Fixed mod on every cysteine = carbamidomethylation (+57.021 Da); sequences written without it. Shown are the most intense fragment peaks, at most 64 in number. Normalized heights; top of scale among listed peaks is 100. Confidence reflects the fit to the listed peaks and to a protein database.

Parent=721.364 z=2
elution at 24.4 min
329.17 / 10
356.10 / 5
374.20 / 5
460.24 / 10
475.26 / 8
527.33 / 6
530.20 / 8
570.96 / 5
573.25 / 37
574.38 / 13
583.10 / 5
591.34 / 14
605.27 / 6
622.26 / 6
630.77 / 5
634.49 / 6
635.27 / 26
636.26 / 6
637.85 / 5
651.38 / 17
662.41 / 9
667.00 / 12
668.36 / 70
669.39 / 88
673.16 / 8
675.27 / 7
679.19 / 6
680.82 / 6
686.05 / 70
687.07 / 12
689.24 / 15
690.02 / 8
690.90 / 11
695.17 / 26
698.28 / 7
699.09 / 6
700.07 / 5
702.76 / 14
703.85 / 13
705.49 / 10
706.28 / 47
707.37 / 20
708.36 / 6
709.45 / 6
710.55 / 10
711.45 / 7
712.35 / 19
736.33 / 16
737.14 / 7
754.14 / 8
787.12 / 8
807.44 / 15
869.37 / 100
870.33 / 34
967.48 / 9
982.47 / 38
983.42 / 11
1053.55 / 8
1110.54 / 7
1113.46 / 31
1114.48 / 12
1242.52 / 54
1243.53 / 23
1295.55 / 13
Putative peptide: AKEMLYACTNIK
Reliability: 99%
Modifications: only the fixed ones | Formula: C62H104N16O19S2 | Cleavages seen: 10 of 11 | Observed mass: 1440.713 Da | Residues whose order the peaks leave open: N10-I11
Fragment ions: b3 (329.17), y3-H2O (356.10), y3 (374.20), b4 (460.24), y4 (475.26), b5 (573.25), b5+i (574.38), y5 (635.27), y5+i (636.26), y11^2 (686.05), y6-NH3 (689.24), y6 (706.28), y6+i (707.37), parent-H2O^2 (712.35), b6 (736.33), b6+i (737.14), b7 (807.44), y7 (869.37), y7+i (870.33), b8 (967.48), y8 (982.47), y8+i (983.42), y9 (1113.46), y9+i (1114.48), y10 (1242.52), y10+i (1243.53), b11 (1295.55)

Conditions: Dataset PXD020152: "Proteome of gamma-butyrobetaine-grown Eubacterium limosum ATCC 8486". Sample organism: Eubacterium limosum. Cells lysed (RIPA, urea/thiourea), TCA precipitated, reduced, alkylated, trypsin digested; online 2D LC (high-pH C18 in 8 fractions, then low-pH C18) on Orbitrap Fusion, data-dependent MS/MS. Sample details: strain: ATCC 8486; genome: CP019962.1; material: cells; treatment: gamma-butyrobetaine as growth substrate; dose: 50 mM; medium: defined anaerobic low salt medium. Digestion protease: trypsin. Acquisition was done on Orbitrap Fusion. Fragment masses are of low resolution, good to about 0.5 m/z.